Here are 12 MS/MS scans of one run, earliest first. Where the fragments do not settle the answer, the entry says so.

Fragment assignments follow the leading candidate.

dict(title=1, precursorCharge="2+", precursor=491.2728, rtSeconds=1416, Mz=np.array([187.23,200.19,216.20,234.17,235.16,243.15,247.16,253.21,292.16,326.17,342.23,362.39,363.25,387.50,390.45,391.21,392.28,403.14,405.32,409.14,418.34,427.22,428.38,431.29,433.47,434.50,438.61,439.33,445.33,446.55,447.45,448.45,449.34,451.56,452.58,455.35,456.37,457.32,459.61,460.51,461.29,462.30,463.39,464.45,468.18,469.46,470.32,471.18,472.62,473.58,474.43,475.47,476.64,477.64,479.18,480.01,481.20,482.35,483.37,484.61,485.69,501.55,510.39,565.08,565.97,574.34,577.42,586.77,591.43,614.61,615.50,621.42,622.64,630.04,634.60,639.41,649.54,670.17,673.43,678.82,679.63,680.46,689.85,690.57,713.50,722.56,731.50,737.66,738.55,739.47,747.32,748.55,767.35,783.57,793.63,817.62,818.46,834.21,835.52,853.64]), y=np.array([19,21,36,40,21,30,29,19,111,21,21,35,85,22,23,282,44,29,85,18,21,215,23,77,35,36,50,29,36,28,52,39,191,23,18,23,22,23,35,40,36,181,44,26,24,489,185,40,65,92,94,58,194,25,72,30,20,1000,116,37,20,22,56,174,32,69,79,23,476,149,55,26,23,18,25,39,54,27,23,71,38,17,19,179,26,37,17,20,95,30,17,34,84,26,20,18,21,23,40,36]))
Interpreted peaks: 216.20 is y2-18; 234.17 is y2; 292.16 is b3; 363.25 is a4; 391.21 is b4; 392.28 is b4 iso1; 405.32 is y3; 427.22 is y7^2; 462.30 is a5; 474.43 is y4-18; 482.35 is p-18^2; 574.34 is y5-17; 577.42 is b6; 591.43 is y5; 673.43 is y6-17; 690.57 is y6; 748.55 is b7; 818.46 is b8-17; 853.64 is y7
Best candidate: GAYVVSK[Carbamyl]SK
Conf.: strong
Taxon: Bacillus subtilis

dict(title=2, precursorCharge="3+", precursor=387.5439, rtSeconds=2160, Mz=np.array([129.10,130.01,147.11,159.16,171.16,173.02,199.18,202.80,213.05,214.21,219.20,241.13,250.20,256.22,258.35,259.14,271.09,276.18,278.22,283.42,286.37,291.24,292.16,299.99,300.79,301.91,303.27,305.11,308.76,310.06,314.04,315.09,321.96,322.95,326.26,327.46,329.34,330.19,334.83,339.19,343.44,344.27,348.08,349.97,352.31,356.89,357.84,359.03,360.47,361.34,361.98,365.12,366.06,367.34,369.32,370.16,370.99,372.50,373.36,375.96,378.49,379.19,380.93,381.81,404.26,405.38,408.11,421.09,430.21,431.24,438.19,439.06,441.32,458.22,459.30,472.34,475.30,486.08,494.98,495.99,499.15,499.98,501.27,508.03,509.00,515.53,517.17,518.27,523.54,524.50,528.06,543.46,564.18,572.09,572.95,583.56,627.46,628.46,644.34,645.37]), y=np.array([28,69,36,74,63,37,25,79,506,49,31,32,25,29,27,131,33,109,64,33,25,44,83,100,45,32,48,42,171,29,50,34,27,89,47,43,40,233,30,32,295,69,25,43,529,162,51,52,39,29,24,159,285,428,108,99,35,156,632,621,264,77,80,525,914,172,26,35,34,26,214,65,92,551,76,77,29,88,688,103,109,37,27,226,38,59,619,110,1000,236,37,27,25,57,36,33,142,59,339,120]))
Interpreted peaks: 147.11 is y1; 159.16 is immonium W; 173.02 is b1; 259.14 is y4^2; 303.27 is y2; 322.95 is b4^2; 352.31 is y5^2; 381.81 is p-18^3; 404.26 is y3; 405.38 is y3 iso1; 458.22 is b3; 459.30 is b3 iso1; 494.98 is y7^2; 508.03 is b7^2; 517.17 is y4; 518.27 is y4 iso1; 644.34 is b4; 645.37 is b4 iso1
Best candidate: [Carbamyl]-EREWLTRK
Conf.: strong
Taxon: Bacillus subtilis

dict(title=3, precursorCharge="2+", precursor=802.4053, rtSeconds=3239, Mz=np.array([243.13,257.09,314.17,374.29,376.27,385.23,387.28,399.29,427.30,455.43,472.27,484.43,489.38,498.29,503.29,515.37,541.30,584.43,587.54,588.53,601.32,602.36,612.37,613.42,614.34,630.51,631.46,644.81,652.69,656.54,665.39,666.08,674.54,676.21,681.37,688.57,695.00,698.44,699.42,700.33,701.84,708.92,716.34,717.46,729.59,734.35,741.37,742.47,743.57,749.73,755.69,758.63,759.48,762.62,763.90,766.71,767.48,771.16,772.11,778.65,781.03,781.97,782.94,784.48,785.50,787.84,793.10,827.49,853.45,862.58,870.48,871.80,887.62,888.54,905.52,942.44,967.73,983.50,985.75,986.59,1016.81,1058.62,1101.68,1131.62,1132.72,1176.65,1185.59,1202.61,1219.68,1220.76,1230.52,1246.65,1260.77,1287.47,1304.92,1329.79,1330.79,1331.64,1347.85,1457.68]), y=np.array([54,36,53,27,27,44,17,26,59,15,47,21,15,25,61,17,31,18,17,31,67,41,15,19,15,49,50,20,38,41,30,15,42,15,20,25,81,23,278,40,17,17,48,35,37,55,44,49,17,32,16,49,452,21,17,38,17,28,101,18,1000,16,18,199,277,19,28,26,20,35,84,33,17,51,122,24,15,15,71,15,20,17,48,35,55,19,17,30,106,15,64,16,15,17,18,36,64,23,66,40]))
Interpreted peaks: 472.27 is b4; 741.37 is b7-18; 759.48 is b7; 827.49 is y7-18; 942.44 is y8-18; 1132.72 is y10; 1329.79 is b12; 1457.68 is b13
Best candidate: [Carbamyl]-DNAKDGDLWASIKK
Conf.: moderate

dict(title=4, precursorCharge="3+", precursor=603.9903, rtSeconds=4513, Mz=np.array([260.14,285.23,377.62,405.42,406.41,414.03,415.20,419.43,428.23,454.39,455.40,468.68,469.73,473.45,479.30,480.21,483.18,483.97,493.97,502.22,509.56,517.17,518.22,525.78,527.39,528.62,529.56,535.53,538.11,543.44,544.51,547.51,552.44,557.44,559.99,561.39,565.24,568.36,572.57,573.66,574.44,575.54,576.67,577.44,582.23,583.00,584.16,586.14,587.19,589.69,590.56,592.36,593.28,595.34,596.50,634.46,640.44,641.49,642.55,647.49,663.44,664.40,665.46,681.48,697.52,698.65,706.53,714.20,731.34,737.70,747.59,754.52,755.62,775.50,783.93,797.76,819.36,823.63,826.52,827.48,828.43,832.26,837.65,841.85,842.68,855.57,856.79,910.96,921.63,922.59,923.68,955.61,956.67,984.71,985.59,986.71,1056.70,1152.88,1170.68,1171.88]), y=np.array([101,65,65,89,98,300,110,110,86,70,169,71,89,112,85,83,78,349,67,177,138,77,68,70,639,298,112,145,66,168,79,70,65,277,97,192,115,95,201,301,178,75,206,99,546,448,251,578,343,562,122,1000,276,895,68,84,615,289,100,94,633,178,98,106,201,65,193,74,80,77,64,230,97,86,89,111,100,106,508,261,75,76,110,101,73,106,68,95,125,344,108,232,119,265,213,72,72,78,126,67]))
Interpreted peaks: 406.41 is y3; 414.03 is y7^2; 419.43 is b8-18^2; 428.23 is b8^2; 483.97 is b9-18^2; 527.39 is b4; 557.44 is y10^2; 586.14 is y11^2; 592.36 is y5; 593.28 is y5 iso1; 640.44 is b5; 641.49 is b5 iso1; 663.44 is y6; 664.40 is y6 iso1; 697.52 is b6; 698.65 is b6 iso1; 754.52 is b7; 823.63 is b15-18^2; 826.52 is y7; 827.48 is y7 iso1; 855.57 is b8; 955.61 is y8; 956.67 is y8 iso1; 1056.70 is y9; 1170.68 is y11; 1171.88 is y11 iso1
Best candidate: [Carbamyl]-RTILIGGTEYAGEMKK
Conf.: weak

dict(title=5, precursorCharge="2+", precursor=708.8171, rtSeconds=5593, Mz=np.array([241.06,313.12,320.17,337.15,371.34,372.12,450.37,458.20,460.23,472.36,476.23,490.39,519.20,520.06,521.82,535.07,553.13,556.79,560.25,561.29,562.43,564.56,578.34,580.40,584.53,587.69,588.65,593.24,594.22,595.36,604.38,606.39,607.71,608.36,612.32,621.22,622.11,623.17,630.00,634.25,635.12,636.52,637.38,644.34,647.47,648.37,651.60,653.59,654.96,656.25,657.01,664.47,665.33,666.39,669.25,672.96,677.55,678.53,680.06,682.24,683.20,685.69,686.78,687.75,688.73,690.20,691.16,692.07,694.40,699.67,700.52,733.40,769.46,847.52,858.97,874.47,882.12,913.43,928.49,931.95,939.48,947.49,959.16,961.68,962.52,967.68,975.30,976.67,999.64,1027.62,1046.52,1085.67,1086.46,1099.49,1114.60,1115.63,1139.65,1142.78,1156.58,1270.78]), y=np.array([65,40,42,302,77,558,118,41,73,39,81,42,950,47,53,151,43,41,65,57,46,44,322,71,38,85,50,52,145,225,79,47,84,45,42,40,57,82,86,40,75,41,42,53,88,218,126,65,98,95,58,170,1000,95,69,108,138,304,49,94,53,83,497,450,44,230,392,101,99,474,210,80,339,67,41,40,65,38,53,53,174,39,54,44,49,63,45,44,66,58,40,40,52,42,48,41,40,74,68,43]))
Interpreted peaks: 313.12 is b3-18; 450.37 is a4; 535.07 is b5 or y9-18^2; 594.22 is y10^2; 606.39 is y5; 630.00 is y11^2; 648.37 is b6; 699.67 is p-18^2; 769.46 is y6; 939.48 is y8; 1086.46 is y9
Best candidate: [Carbamyl]-DATFGIYENTDK
Conf.: very weak

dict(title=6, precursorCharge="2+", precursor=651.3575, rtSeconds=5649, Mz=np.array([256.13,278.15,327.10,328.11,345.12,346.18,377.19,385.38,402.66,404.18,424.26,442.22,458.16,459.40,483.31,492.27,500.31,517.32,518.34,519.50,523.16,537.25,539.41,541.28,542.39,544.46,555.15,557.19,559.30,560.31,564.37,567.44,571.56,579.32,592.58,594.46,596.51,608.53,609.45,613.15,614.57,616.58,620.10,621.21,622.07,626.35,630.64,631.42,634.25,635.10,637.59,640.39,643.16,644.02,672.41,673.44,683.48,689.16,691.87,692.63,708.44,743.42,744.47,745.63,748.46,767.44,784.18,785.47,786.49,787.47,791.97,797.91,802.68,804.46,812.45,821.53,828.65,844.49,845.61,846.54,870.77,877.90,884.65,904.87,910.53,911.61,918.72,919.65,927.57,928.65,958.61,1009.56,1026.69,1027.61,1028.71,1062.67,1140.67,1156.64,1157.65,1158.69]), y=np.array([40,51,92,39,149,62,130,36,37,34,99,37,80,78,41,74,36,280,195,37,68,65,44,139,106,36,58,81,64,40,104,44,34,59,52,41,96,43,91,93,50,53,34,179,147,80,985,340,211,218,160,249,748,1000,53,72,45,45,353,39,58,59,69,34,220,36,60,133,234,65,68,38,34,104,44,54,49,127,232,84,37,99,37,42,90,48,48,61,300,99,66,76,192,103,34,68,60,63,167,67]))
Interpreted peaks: 256.13 is b2-18; 327.10 is b3-18; 345.12 is b3; 458.16 is b4; 500.31 is y4-17; 517.32 is y4; 541.28 is b5-18; 559.30 is b5; 672.41 is b6; 743.42 is y6; 767.44 is b7-18; 785.47 is b7; 844.49 is y7; 1009.56 is b9-18; 1027.61 is b9
Best candidate: [Carbamyl]-ETAITILNQQK
Conf.: strong
Taxon: Bacillus subtilis

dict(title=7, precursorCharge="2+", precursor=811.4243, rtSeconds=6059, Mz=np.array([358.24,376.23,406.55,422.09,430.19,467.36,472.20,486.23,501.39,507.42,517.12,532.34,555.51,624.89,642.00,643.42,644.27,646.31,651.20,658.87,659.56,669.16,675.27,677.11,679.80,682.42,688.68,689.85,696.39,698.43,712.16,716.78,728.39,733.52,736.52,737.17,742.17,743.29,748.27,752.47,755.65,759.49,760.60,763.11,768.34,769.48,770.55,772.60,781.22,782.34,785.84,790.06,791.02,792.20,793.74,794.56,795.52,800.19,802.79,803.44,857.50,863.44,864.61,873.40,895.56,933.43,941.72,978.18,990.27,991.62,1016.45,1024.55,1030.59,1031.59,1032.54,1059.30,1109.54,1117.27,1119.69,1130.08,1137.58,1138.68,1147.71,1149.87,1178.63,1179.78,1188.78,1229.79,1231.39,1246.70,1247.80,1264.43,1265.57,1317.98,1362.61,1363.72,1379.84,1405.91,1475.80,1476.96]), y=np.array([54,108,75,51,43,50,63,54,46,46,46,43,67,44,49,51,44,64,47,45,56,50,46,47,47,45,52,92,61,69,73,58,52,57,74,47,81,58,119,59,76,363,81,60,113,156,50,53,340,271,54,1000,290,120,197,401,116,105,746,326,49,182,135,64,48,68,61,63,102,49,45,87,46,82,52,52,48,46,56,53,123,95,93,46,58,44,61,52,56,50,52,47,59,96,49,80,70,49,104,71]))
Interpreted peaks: 376.23 is y4; 430.19 is b3; 759.49 is b6; 760.60 is b6 iso1; 802.79 is p-18^2; 863.44 is y9; 873.40 is b7-17; 1030.59 is b9-18; 1031.59 is b9-17; 1032.54 is b9-17 iso1; 1147.71 is b10; 1246.70 is b11; 1317.98 is b12; 1475.80 is b14; 1476.96 is b14 iso1
Best candidate: [Carbamyl]-RVMTLDMGTVVAGTK
Conf.: weak

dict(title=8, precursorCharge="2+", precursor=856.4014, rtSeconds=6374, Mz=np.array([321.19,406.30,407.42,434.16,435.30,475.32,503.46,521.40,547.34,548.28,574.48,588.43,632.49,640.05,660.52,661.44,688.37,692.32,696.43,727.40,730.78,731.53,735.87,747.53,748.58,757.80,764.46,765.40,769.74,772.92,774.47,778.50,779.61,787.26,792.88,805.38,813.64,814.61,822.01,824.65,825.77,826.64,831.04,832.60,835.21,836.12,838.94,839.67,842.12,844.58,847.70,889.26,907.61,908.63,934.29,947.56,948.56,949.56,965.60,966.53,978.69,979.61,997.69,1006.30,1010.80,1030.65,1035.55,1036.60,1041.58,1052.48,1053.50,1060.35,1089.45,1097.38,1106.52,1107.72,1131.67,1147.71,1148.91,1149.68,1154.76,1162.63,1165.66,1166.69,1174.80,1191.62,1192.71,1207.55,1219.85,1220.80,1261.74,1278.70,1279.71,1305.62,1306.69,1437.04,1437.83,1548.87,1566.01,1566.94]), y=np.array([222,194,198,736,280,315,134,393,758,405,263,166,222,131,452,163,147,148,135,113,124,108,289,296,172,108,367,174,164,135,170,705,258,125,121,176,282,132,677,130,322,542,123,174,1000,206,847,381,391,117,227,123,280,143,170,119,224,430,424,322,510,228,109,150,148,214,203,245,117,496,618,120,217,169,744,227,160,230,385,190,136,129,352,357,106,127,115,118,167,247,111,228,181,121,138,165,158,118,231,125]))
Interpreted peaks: 321.19 is b2; 406.30 is a3; 407.42 is y3; 434.16 is b3; 435.30 is b3 iso1; 521.40 is y4; 547.34 is b4; 632.49 is a5 or y5-17; 640.05 is y11^2; 660.52 is b5; 661.44 is b5 iso1; 696.43 is y12^2; 747.53 is b6; 748.58 is b6 iso1; 764.46 is y6; 765.40 is y6 iso1; 844.58 is b7-17; 847.70 is p-18^2; 947.56 is y8-18; 948.56 is b8; 965.60 is y8; 966.53 is y8 iso1; 1035.55 is y9-17 or a9; 1052.48 is y9; 1165.66 is y10; 1191.62 is b10; 1192.71 is b10 iso1; 1261.74 is y11-17; 1278.70 is y11; 1279.71 is y11 iso1; 1305.62 is b11; 1548.87 is b13-17; 1566.01 is b13; 1566.94 is b13 iso1
Best candidate: [Carbamyl]-YNIILSNSDQNMEK
Conf.: strong
Taxon: Bacillus subtilis

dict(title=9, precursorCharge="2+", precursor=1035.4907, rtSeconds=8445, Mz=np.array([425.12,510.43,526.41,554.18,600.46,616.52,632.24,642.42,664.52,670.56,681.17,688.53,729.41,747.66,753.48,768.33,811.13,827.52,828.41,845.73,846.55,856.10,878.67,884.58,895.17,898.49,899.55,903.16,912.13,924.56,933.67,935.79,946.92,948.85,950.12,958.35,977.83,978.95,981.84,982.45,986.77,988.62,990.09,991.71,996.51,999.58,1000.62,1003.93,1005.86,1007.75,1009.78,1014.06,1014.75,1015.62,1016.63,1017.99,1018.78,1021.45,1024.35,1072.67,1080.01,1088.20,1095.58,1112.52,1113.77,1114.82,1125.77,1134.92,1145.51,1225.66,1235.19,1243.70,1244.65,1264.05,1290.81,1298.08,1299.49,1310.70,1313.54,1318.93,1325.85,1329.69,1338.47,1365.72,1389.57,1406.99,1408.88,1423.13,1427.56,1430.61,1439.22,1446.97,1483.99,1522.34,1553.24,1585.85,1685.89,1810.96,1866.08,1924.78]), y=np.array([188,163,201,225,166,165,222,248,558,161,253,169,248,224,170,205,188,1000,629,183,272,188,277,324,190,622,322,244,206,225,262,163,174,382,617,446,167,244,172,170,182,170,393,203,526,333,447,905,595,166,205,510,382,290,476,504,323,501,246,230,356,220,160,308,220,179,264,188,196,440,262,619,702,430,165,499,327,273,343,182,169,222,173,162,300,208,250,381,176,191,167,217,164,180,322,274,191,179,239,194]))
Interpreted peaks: 664.52 is y6; 827.52 is y7; 828.41 is y7 iso1; 898.49 is y8; 899.55 is y8 iso1; 999.58 is y9; 1095.58 is y10-17; 1112.52 is y10; 1225.66 is b11-18; 1243.70 is b11
Best candidate: ENEEPIVM[Oxidation]LTAYDYPAAK
Conf.: weak

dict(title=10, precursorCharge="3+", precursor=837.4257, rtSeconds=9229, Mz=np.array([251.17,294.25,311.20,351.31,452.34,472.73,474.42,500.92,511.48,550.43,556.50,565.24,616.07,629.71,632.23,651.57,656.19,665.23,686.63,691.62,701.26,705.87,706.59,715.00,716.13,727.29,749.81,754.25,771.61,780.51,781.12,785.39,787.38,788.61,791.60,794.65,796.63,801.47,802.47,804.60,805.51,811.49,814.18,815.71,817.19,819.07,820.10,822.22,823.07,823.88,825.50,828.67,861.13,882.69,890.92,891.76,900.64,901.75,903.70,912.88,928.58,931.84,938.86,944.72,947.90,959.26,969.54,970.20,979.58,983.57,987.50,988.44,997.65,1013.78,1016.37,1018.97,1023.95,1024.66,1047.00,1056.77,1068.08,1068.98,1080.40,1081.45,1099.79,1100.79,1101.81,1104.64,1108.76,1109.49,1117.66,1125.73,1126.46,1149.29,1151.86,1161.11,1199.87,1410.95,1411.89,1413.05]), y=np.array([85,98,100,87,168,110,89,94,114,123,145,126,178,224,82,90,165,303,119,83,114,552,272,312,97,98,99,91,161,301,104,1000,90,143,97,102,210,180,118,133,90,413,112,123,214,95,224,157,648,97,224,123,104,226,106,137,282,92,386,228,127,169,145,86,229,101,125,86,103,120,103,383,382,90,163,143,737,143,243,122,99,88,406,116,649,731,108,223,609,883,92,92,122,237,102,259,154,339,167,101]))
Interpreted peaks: 311.20 is b3; 701.26 is b6; 825.50 is y7; 928.58 is b17^2; 1018.97 is y18^2; 1100.79 is y19^2; 1149.29 is y20^2
Best candidate: [Carbamyl]-VAPYLNSLVQDDITIGIYDTEK
Conf.: weak

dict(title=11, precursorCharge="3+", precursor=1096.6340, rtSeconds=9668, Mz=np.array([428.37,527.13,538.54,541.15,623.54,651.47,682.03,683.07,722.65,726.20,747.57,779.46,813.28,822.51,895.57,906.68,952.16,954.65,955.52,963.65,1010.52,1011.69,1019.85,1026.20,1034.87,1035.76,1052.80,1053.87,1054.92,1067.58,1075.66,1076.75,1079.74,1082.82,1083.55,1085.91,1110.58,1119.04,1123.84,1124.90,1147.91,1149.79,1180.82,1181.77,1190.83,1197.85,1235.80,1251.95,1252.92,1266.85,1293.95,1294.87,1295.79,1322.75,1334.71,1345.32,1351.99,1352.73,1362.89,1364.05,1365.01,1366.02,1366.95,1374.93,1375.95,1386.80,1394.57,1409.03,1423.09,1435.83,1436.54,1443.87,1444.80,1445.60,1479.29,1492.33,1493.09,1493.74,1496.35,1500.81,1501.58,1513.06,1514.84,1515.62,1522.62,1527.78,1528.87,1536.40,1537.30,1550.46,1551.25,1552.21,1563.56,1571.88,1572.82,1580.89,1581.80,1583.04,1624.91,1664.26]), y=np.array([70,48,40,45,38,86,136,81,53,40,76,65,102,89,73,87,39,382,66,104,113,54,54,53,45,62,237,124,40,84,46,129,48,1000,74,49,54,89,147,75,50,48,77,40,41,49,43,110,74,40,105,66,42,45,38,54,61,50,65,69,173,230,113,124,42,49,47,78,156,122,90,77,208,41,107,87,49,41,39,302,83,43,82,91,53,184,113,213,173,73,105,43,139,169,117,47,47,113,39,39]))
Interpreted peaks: 428.37 is b4; 813.28 is b15^2; 954.65 is y18^2 or y27^3; 1010.52 is b9 or b19-18^2; 1035.76 is y10-17; 1052.80 is y10; 1053.87 is y10 iso1; 1067.58 is b10; 1082.82 is b20^2; 1119.04 is b21^2; 1123.84 is y11; 1124.90 is y11 iso1; 1180.82 is b11; 1181.77 is b11 iso1; 1251.95 is y12; 1252.92 is y12 iso1; 1293.95 is b12; 1351.99 is b25^2; 1362.89 is b13-18; 1364.05 is b13-18 iso1; 1365.01 is y13; 1500.81 is b28^2; 1571.88 is b30^2; 1624.91 is b15; 1664.26 is y16
Best candidate: [Carbamyl]-ALAELPSREGLLSMLLSVLQAPVRNLALAAK
Conf.: moderate

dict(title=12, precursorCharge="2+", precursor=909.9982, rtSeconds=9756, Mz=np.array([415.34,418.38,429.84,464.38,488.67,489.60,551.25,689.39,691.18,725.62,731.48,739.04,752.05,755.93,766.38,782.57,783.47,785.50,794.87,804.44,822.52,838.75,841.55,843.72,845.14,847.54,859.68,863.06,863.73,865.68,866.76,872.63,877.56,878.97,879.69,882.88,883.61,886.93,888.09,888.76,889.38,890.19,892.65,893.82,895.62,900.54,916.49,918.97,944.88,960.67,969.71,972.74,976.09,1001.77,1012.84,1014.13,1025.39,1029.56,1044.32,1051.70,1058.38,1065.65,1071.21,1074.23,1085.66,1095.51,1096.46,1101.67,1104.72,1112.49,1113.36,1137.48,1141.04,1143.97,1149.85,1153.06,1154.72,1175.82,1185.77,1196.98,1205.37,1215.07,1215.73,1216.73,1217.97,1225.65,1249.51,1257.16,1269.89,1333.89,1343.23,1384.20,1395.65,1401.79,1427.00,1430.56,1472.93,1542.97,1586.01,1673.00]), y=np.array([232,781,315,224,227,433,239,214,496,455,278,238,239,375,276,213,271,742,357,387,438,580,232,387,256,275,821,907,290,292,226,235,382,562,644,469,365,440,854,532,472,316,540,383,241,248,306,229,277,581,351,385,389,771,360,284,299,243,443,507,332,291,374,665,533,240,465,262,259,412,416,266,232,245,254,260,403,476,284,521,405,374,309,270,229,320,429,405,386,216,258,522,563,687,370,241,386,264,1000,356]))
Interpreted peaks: 418.38 is y4; 489.60 is y5; 731.48 is y7; 841.55 is y8-18; 847.54 is b7; 859.68 is y8; 960.67 is b8; 972.74 is y9; 1085.66 is y10; 1401.79 is b12; 1472.93 is b13; 1586.01 is b14; 1673.00 is b15
Best candidate: [Carbamyl]-LDVSFEILQEIAALSK
Conf.: strong
Taxon: Bacillus subtilis

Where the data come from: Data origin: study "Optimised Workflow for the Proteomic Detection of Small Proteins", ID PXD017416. Material from Bacillus subtilis subsp. subtilis str. 168 was analysed. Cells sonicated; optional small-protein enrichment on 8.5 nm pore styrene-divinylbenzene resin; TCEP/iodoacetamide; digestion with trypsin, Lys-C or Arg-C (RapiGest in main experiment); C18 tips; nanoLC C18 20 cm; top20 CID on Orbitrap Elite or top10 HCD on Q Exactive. Recorded for this sample: strain: 168 trp+; material: cells; extract: Lys-C digest; method: LTQ Orbitrap Elite, CID. Cleavage enzyme: trypsin. Peptides were fragmented with CID. Expect fragment mass errors of up to 0.5 m/z.